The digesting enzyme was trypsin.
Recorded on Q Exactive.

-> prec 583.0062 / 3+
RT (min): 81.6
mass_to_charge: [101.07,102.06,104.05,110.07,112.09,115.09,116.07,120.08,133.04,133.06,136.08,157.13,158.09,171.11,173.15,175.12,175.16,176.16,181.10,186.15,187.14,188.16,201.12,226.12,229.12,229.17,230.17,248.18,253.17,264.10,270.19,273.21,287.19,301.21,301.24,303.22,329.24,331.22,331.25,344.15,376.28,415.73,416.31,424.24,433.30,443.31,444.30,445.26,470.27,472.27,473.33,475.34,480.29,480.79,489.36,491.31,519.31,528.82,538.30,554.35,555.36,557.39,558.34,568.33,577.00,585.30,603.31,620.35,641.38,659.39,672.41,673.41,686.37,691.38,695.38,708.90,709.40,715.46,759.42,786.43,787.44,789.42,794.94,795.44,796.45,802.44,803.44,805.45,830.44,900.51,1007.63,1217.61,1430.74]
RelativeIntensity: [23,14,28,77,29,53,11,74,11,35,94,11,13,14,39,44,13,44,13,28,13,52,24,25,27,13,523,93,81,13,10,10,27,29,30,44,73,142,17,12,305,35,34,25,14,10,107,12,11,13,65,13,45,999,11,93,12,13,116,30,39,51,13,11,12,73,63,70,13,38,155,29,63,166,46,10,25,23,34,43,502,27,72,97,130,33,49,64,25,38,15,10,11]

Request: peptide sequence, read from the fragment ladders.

Since the precursor at m/z 583.0062 has charge 3+, its neutral mass is 1745.997 Da.

y series, C-terminal end first, starting from the mass of water plus a proton (19.018):
y1 376.28: +357.26 = K(+229.16)
y2 491.31: +115.03 = D
y3 620.35: +129.04 = E
y4 691.38: +71.03 = A
Remaining mass between the last y ion and MH+: 1055.62 = a gap, left open

b ions: N-terminus first, starting mass one proton (1.007):
b1 331.22: +330.21 = T with the terminal +229.16
b2 444.30: +113.08 = L/I
b3 557.39: +113.09 = L/I
b4 672.41: +115.02 = D
b5 787.44: +115.03 = D

Given the precursor mass, the b ion at 787.44 and the y ion at 691.38 break bonds that are 269.19 apart: maybe L/I + R; order not shown

Together the steps give (tmt)-TLLDD[gap 269.19]AEDK(tmt), with each open stretch written as its mass. Leu and Ile weigh the same, so both are written L.

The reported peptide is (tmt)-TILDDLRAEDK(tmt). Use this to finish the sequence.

269.19: LR, 269.185 by calculation
The whole peptide comes to 1745.993 Da, against 1745.997 measured.

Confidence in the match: 0.99
Labelled peaks: 480.79 = y6++, 230.17 = cleaved tag, 787.44 = b5, 376.28 = y1, 691.38 = y4, 672.41 = b4, 331.22 = b1, 538.30 = y7++, 444.30 = b2, 491.31 = y2, 620.35 = y3, 686.37 = b10++, 557.39 = b3, 303.22 = a1, 415.73 = y5-NH3++, 416.31 = a2, 112.09 = imm(R-NH3), 229.12 = internal LD, 424.24 = y5++, 201.12 = internal LD-CO, 102.06 = imm(E), 472.27 = y6-NH3++, 528.82 = b7++, 344.15 = internal LDD, 577.00 = precursor-H2O+++, 470.27 = internal LRAE, 270.19 = internal LR, 708.90 = y10++